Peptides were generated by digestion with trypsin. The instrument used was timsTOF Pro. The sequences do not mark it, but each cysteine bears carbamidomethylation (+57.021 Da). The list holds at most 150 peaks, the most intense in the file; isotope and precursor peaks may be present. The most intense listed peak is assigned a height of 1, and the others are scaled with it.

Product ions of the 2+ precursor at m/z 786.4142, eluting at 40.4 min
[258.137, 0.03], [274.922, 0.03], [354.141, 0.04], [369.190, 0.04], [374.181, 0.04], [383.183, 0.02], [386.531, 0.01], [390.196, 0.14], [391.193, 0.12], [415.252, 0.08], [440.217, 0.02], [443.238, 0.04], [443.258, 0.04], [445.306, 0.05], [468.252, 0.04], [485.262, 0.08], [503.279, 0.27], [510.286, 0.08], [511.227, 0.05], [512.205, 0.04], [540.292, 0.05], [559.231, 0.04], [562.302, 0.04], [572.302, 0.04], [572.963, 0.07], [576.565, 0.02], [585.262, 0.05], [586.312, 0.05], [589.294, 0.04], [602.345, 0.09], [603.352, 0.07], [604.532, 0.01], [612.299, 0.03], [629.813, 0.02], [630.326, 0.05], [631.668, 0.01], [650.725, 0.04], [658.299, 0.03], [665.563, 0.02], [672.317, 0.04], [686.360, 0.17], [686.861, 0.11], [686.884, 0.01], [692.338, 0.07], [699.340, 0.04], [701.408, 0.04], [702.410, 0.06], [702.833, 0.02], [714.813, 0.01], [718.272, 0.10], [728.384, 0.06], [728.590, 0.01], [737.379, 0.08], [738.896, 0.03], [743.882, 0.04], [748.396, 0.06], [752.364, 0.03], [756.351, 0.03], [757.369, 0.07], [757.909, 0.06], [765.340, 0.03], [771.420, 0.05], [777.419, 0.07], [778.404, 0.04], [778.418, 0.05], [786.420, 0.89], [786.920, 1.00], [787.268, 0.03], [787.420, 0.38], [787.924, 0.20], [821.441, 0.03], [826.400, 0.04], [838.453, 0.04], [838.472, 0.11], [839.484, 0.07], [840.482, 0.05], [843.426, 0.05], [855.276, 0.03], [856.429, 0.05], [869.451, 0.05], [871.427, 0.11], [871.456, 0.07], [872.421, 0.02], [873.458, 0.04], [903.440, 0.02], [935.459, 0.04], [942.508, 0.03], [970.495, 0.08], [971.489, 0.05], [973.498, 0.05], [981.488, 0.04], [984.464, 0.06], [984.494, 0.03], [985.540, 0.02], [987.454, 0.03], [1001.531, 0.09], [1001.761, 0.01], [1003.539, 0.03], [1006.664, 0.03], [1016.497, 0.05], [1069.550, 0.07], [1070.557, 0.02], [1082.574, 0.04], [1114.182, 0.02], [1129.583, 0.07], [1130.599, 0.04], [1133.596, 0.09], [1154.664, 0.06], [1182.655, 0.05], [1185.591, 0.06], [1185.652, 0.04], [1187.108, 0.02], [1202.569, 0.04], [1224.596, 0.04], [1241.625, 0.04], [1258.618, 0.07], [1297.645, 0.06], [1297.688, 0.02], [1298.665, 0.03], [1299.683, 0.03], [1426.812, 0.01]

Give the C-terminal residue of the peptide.
K, lysine.

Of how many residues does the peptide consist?
Its length is 13 residues.

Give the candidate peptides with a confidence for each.
SLLEQYHVVLDQK
ID confidence: confident, 99%
Competing matches: nothing close

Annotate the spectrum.
y3 390.20; y4 503.28; y5 602.35; y6 701.41; y7 838.47; y8 1001.53; y9 1129.58; y10 1258.62; y10²⁺ 629.81; y11²⁺ 686.36; b4 443.26; b7 871.43; b8 970.50; b9 1069.55; b10 1182.66; b11 1297.69; y4-H2O 485.26; y7-NH3 821.44; y8-NH3 984.49; y10-NH3 1241.63; a4 415.25; a7 843.43; prec-H2O²⁺ 777.42; prec²⁺ 786.42; y5 iso1 603.35; y11²⁺ iso1 686.86; prec²⁺ iso1 786.92; prec²⁺ iso2 787.42; prec²⁺ iso3 787.92; b9 iso1 1070.56

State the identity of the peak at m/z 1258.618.
The ion at m/z 1258.618 is y10, corresponding to the last 10 residues (EQYHVVLDQK), charge 1+.